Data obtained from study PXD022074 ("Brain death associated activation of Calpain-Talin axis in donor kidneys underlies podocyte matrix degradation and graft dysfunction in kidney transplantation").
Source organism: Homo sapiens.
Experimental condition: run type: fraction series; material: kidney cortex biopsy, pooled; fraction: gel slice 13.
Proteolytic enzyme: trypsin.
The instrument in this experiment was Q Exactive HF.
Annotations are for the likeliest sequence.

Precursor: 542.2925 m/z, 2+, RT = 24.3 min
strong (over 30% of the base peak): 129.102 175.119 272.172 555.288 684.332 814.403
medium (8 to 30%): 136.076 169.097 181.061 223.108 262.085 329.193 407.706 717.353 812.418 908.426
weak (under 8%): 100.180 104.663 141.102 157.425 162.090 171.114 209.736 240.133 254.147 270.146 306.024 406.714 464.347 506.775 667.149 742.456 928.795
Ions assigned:
- 175.119: y1
- 272.172: y2
- 329.193: y3
- 555.288: y5
- 684.332: y6
- 506.775: y9++
- 812.418: b8
- 406.714: b8++
- 254.147: b3-H2O
ID: ASLKEPEGPR
Assignment confidence: near certain, 99%
Other candidates: -
Chemical formula: C46H78N14O16
Theoretical neutral mass: 1082.5720 Da
Error: -1.5 ppm
Bonds covered: 6 of 9
Residues the ladder does not order: S2-K4, P6-E7